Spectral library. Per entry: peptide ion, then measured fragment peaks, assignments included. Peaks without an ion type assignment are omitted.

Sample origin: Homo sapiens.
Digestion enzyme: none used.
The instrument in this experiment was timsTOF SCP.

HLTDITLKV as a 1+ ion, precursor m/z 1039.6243
223.156 3 a2
251.152 8 b2
359.263 8 y3
443.252 7 int. LTDI
449.219 4 b4-H2O
460.315 7 y4
467.227 76 b4
552.314 17 a5
573.396 12 y5
580.307 81 b5
653.360 6 a6
663.351 66 b6-H2O
681.356 83 b6
688.425 22 y6
766.452 14 a7
776.429 42 b7-H2O
789.468 16 y7
794.444 100 b7
922.538 52 b8
1021.604 28 prec-H2O
Match confidence: 99%

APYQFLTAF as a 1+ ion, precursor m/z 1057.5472
332.164 15 b3
389.187 83 int. PYQ
432.226 13 a4
433.244 7 y4-H2O
439.199 5 int. YQF
443.199 8 b4-NH3
451.260 5 y4
460.220 66 b4
536.254 64 int. PYQF
552.276 5 int. YQFL
579.295 50 a5
590.259 13 b5-NH3
607.288 85 b5
649.328 26 int. PYQFL
692.374 38 a6
703.355 9 b6-NH3
708.376 7 y6-H2O
720.373 100 b6
726.385 10 y6
750.389 16 int. PYQFLT
793.427 6 a7
803.415 45 b7-H2O
804.408 10 b7-NH3
821.423 19 b7
864.466 8 a8
874.444 12 b8-H2O
892.467 22 b8
Match confidence: 99%

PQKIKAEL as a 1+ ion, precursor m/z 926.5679
226.121 25 b2
257.164 5 int. QK
354.215 22 b3
370.286 18 int. KIK
449.288 12 b4-H2O
460.277 81 y4
467.304 100 b4
573.360 35 y5
595.396 57 b5
648.417 20 b6-H2O
666.432 46 b6
701.454 48 y6
767.483 8 a7
777.467 4 b7-H2O
795.471 94 b7
908.569 9 prec-H2O
Match confidence: 99%